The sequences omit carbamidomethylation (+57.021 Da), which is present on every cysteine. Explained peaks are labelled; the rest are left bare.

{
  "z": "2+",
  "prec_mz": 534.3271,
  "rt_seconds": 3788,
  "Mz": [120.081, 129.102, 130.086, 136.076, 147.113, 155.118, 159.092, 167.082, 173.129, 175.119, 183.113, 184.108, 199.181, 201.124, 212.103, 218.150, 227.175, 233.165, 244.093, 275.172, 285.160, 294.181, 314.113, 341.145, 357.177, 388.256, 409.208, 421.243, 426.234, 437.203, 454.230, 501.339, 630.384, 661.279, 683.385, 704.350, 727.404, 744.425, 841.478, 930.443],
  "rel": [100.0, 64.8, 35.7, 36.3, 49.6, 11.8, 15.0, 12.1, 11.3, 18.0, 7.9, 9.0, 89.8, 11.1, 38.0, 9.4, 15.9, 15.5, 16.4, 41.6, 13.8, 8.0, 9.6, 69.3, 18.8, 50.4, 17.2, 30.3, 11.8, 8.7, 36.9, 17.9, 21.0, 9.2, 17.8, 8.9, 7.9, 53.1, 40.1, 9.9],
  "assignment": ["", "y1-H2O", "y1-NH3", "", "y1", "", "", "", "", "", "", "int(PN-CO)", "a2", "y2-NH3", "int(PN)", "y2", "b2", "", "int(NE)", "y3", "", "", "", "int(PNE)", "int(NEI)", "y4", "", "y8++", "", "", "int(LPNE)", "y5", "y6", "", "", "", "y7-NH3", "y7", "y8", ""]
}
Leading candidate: LLPNEILGAK
Certainty: high
Modified residues: none
Chemical formula: C49H86N12O14
Theoretical neutral mass: 1066.6386 Da
Error: +0.9 ppm
Bonds covered: 8 of 9
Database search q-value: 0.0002
Protein's organism: Treponema denticola
Observed mass: 1066.640 Da
Residues whose order the peaks leave open: none

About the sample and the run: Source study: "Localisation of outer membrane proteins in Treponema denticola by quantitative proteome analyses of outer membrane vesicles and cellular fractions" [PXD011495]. Organism(s): Treponema denticola ATCC 35405. The sample: strain: ATCC 35405. Proteins were proteolysed with trypsin. The instrument in this experiment was Q Exactive.